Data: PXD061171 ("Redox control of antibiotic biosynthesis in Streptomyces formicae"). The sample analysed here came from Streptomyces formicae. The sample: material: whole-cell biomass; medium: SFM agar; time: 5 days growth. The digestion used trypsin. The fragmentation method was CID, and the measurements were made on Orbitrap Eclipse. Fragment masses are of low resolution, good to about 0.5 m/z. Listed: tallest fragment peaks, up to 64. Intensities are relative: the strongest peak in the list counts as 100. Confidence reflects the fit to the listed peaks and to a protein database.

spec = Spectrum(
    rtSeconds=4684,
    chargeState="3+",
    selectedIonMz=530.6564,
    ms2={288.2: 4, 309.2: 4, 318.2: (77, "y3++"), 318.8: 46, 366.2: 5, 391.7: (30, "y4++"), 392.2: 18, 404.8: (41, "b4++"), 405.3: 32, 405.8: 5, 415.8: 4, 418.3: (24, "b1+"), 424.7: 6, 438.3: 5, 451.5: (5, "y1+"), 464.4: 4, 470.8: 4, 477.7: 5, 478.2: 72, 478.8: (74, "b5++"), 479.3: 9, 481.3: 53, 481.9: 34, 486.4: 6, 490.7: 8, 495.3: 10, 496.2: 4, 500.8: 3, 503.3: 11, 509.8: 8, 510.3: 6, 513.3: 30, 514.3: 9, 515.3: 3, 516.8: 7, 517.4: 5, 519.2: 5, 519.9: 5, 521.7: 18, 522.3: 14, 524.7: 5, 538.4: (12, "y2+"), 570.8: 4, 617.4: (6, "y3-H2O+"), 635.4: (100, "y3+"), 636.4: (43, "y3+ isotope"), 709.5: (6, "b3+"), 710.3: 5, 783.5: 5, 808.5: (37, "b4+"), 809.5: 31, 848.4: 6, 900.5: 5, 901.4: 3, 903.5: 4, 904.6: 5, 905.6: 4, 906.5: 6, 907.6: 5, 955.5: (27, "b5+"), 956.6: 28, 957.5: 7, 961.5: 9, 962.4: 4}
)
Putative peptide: (tmtpro)-LYQVFPSK(tmtpro)
Probability correct: 0.99
Other candidates: nothing close
Theoretical neutral mass: 1588.9474 Da
Error: -0.0 ppm
Matched intensity: 45%
Bond coverage: 6 of 7
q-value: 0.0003
Protein: Transcriptional regulator, TetR family (KY5_7322, A0A291QKI8)
Organism: Streptomyces formicae